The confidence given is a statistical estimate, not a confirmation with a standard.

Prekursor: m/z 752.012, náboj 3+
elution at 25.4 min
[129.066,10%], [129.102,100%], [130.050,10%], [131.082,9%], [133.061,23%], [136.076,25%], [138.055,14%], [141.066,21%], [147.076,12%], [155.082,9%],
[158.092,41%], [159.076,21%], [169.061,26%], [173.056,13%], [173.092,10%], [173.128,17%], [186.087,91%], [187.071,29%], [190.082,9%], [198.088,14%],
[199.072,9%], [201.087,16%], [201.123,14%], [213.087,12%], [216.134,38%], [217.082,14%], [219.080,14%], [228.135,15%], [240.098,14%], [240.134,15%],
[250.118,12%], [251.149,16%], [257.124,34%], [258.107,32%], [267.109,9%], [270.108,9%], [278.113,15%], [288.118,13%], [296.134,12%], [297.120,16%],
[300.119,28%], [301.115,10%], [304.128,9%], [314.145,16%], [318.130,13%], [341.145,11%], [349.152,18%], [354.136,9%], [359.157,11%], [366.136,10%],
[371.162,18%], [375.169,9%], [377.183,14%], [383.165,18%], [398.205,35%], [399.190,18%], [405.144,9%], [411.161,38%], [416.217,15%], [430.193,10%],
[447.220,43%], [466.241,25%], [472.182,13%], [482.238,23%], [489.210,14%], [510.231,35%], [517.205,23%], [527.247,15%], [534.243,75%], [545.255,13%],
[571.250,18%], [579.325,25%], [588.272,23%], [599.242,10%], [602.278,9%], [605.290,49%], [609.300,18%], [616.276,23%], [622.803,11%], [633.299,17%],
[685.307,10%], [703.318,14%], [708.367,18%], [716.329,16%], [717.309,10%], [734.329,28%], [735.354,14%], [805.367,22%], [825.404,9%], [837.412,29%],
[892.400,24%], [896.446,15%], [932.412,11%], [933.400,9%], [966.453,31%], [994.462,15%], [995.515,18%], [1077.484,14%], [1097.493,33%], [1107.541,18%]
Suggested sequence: NAANYVSETVQGQSAEASKEGN
Estimated confidence: 0.99
Elemental formula: C91H144N28O39; Calculated monoisotopic mass: 2253.0145 Da; Precursor neutral mass: 2253.014 Da; Cleavage: one end was not made by the enzyme; Order not fixed by the main ion series: N1-A2, N4-V6, S7-Q11, G12-Q13, A17-S18, K19-E20
Identified fragments: 186.087 (b(2)), 605.290 (y(6)), 447.220 (y(4)), 158.092 (a(2)), 257.124 (b(3)), 300.119 (int. SET-H2O), 734.329 (y(7)), 169.061 (b(2)-NH3), 136.076 (imm. Y), 892.400 (y(9)), 133.061 (y(1)), 616.276 (b(6)-NH3), 517.205 (b(5)-NH3), 805.367 (y(8)), 349.152 (int. ANY), 633.299 (b(6)), 314.145 (int. QGQ), 1077.484 (y(11)), 377.183 (int. NYV), 240.098 (b(3)-NH3), 318.130 (int. SET), 288.118 (int. SAE), 173.056 (y(2)-NH3), 359.157 (y(7)-NH3++), 932.412 (b(9)-H2O), 717.309 (y(7)-NH3), 430.193 (y(4)-NH3), 301.115 (y(3)-H2O), 190.082 (y(2)), 270.108 (int. SAE-H2O), 933.400 (b(9)-NH3), 354.136 (b(4)-NH3)

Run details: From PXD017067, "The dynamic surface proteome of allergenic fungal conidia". Sample conditions: organism: Alternaria alternata; material: resting conidia. enzyme=trypsin. The instrument used was Q Exactive.